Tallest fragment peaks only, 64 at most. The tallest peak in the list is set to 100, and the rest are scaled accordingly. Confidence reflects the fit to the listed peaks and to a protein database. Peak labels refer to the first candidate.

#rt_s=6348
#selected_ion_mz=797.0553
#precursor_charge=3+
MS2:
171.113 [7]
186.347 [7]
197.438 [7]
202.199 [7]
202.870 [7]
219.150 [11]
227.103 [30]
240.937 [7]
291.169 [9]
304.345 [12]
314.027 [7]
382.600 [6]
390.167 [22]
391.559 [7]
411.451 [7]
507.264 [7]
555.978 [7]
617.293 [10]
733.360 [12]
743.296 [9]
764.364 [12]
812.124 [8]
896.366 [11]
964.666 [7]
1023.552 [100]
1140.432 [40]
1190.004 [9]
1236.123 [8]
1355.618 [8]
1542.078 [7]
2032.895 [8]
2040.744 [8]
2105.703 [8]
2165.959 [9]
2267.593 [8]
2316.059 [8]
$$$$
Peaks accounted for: 219.150 a2; 390.167 internal PEY; 507.264 b4; 617.293 internal PEYLN; 764.364 internal PEYLNF; 896.366 b7; 1023.552 y8; 1140.432 b9
Proposed peptides:
- VFIM[Oxidation]DNC[Carbamidomethyl]EDIIPEYLNFIK | 60%
Observed mass: 2388.144 Da

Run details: Cleaved with trypsin. The mass spectrometer used for acquisition was Q Exactive.